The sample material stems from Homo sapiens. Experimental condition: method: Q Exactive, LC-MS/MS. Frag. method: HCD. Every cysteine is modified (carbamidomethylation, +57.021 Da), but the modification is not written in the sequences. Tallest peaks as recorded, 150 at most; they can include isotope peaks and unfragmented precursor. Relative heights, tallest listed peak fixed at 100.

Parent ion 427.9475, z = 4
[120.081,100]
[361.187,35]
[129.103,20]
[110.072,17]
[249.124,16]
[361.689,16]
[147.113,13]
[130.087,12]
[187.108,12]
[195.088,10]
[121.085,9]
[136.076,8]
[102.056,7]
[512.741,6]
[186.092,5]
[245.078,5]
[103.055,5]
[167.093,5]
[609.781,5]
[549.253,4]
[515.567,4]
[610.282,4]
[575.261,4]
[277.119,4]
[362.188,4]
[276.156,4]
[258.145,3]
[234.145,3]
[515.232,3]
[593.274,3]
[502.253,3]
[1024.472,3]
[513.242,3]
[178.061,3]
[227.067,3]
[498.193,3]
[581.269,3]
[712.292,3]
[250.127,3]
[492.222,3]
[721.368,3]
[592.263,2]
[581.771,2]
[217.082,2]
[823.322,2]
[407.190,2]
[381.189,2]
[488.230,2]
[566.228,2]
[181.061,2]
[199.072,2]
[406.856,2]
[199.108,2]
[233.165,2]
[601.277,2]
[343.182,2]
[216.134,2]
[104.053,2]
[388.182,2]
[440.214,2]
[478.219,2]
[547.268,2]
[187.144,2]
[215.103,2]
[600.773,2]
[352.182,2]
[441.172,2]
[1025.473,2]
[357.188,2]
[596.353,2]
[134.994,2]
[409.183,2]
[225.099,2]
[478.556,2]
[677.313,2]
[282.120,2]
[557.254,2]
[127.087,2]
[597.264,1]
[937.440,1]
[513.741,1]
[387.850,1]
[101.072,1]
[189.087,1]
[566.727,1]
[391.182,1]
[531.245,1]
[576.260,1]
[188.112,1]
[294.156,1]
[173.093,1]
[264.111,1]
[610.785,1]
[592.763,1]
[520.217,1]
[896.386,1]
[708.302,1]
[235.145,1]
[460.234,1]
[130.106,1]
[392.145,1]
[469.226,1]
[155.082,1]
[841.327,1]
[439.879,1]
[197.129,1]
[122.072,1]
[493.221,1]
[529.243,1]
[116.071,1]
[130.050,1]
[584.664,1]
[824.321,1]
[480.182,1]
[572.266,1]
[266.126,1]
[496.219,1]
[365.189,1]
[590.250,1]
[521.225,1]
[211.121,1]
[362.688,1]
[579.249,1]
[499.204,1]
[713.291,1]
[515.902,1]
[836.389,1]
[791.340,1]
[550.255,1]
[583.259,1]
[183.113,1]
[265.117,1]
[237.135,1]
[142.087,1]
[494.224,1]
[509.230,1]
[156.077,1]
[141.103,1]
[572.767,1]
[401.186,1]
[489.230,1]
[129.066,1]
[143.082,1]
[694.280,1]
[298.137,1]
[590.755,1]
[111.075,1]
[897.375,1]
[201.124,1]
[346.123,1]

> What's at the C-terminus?
K, lysine.

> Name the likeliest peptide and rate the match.
FEDVGHSTDAREMSK 0.99

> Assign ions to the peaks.
imm E (102.056), imm M (104.053), imm H (110.072), imm H isotope (111.075), imm F (120.081), imm F isotope (121.085), y1-H2O+ (129.103), y1-NH3+ (130.087), y1-H2O+ isotope (130.106), y1+ (147.113), internal-GH-CO (167.093), internal-DV-CO (187.108), internal-DV-CO isotope (188.112), internal-ST (189.087), internal-GH (195.088), internal-TD-H2O (199.072), internal-DV (215.103), y2-H2O+ (216.134), internal-TD (217.082), internal-HS (225.099), internal-ED-H2O (227.067), y2+ (234.145), internal-ED (245.078), a2+ (249.124), a2+ isotope (250.127), internal-GHS-H2O (264.111), b2+ (277.119), internal-GHS (282.120), internal-VGH (294.156), y6-H2O++ (352.182), internal-ARE (357.188), y6++ (361.187), y6++ isotope (361.689), y6++ 2nd isotope (362.188), y6++ 3rd isotope (362.688), y3+ (365.189), internal-VGHS (381.189), y10+++ (387.850), y10+++ isotope (388.182), b3+ (392.145), y11+++ (406.856), y11+++ isotope (407.190), internal-DVGH (409.183), y12+++ (439.879), y12+++ isotope (440.214), internal-HSTD (441.172), y8++ (469.226), y13+++ (478.219), y13+++ isotope (478.556), internal-AREM (488.230), internal-AREM isotope (489.230), y9++ (512.741), y9++ isotope (513.242), y9++ 2nd isotope (513.741), y10-H2O++ (572.266), y10-H2O++ isotope (572.767), y10++ (581.269), y10++ isotope (581.771), y11-H2O++ (600.773), y11-H2O++ isotope (601.277), y11++ (609.781), y11++ isotope (610.282), y11++ 2nd isotope (610.785), y6+ (721.368), y7+ (836.389), y8+ (937.440), y9+ (1024.472), y9+ isotope (1025.473)

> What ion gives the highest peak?
The m/z 120.081 peak is imm F, meaning the immonium ion of phenylalanine.